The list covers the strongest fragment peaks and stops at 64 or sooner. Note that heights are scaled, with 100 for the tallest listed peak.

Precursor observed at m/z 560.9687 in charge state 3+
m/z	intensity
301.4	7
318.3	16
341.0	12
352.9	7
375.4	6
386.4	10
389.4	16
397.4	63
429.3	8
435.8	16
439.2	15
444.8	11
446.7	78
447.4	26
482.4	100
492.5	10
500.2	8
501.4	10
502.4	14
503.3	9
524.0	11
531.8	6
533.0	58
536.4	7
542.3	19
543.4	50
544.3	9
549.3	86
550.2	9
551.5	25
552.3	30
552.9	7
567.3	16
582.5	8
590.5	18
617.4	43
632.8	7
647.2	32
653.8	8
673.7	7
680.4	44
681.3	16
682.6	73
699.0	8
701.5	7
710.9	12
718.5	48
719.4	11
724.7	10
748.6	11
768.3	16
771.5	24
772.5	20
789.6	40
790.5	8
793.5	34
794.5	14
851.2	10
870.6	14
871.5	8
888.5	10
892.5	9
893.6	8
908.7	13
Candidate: HNDTVIIVATDLAGNK [0.99]
Formula: C72H121N21O25
Calculated mass: 1679.8842 Da
Mass error: +0.0 ppm
Matched intensity: 68%
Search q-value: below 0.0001
Neutral mass: 1679.884 Da
Order taken from the database: H1-V5
Fragment ions: y(3) (318.3), y(4) (389.4), y(5) (502.4), y(6) (617.4), y(7) (718.5), y(8) (789.6), y(9) (888.5), y(9)^2 (444.8), y(10)^2 (501.4), b(5) (567.3), b(6) (680.4), b(6)^2 (341.0), b(7) (793.5), b(7)^2 (397.4), b(8) (892.5), b(8)^2 (446.7), b(9)^2 (482.4), b(10)^2 (533.0), b(11)^2 (590.5), b(12)^2 (647.2), b(13)^2 (682.6), b(14)^2 (710.9), b(15)^2 (768.3), b(5)-H2O (549.3), b(10)-H2O^2 (524.0), b(5)-H2O isotope (550.2), b(6) isotope (681.3), y(7) isotope (719.4), y(8) isotope (790.5), b(7) isotope (794.5)

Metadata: The study covers Bathymodiolus thermophilus and Bathymodiolus azoricus. Sample conditions: material: gill tissue. Digestion enzyme: trypsin. Fragment m/z values are accurate only to about 0.5.